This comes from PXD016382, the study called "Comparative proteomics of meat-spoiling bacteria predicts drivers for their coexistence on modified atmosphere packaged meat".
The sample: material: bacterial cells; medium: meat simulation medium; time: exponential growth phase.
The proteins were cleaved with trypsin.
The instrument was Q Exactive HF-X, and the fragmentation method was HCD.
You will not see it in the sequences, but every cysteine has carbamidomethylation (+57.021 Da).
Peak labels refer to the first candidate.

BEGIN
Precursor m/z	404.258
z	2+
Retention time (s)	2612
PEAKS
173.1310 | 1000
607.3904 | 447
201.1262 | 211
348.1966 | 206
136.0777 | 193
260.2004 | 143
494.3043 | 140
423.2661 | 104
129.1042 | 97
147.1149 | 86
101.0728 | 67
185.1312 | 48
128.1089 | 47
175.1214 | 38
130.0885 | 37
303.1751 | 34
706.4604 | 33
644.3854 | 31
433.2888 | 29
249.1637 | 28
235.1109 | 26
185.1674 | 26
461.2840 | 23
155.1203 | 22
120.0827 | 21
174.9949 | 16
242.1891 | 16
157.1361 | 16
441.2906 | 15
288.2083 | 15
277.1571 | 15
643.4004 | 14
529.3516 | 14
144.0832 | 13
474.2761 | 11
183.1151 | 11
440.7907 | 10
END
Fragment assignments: 147.1149 y1, 260.2004 y2, 423.2661 y3, 494.3043 y4, 607.3904 y5, 706.4604 y6, 201.1262 b2, 129.1042 y1-H2O, 130.0885 y1-NH3, 242.1891 y2-H2O, 183.1151 b2-H2O, 173.1310 a2, 157.1361 internal IA-CO, 185.1312 internal IA, 235.1109 internal AY, 249.1637 internal YL-CO, 277.1571 internal YL, 348.1966 internal IAY, 461.2840 internal IAYL, 136.0777 Y immonium
Possible sequences:
- TVIAYLK [99%]
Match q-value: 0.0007
Species: Brochothrix thermosphacta
Precursor neutral mass: 806.501 Da
Residues whose order the peaks leave open: none